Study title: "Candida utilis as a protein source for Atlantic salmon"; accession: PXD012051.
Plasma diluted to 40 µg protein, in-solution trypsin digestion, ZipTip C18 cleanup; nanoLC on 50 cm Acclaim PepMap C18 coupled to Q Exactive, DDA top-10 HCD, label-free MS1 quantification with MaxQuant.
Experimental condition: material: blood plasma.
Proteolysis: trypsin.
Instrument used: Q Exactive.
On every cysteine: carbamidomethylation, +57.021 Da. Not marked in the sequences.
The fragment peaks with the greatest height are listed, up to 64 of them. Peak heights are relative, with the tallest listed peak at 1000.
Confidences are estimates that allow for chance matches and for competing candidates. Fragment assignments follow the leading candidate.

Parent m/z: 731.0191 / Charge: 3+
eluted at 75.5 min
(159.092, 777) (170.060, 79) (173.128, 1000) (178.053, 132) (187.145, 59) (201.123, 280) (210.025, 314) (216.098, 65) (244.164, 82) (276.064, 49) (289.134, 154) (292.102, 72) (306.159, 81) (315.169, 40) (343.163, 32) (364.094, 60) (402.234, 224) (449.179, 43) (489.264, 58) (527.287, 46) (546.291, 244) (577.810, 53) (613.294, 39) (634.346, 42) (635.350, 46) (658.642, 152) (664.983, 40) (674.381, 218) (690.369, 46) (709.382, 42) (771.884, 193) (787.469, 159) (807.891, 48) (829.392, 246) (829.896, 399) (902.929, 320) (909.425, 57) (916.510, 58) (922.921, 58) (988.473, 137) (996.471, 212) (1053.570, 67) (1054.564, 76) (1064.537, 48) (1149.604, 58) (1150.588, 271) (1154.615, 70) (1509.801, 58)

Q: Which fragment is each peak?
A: 159.092 = immonium W; 173.128 = a2; 201.123 = b2; 276.064 = internal DC; 343.163 = internal SPSA; 402.234 = y4; 449.179 = internal WFD; 489.264 = y5; 527.287 = y10^2+; 546.291 = y6; 577.810 = y11^2+; 634.346 = y12^2+; 674.381 = y7; 771.884 = y14^2+; 787.469 = y8; 829.392 = y15^2+; 829.896 = y15^2+ M+1; 902.929 = y16^2+; 916.510 = y9; 1053.570 = y10; 1054.564 = y10 M+1; 1154.615 = y11

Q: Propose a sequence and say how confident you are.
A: TVWFDCDLTHEIKGSPSAK
Estimated confidence: 99%